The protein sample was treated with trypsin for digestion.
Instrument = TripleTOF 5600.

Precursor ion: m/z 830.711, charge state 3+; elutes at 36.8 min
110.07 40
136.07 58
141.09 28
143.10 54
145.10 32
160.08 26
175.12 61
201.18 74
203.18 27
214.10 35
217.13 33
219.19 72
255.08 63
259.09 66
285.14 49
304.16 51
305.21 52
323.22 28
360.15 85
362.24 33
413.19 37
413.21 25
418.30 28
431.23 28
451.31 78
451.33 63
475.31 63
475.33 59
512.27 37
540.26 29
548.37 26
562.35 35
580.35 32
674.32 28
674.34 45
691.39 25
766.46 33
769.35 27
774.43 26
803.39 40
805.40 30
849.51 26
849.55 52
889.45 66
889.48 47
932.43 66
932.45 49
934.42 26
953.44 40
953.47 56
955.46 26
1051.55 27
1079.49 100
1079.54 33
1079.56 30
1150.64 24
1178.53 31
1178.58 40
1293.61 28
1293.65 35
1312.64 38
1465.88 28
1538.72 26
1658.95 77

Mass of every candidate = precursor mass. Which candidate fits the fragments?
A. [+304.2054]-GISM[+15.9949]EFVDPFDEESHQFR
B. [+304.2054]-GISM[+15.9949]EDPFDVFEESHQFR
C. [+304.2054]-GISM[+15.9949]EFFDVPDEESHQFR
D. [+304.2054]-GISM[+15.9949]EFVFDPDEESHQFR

Answer B: [+304.2054]-GISM[+15.9949]EDPFDVFEESHQFR.

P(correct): 0.99
Peak labels: {"imm. H": 110.07, "y1": 175.12, "intact tag": 305.21, "internal-DPF": 360.15, "b1": 362.24, "b2": 475.31, "y8 2+": 540.26, "b3": 562.35, "y5": 674.34, "y12 2+": 769.35, "b5-CH4SO": 774.43, "y6": 803.39, "y7": 932.43, "b6": 953.47, "y8": 1079.49, "y9": 1178.58, "y10": 1293.61}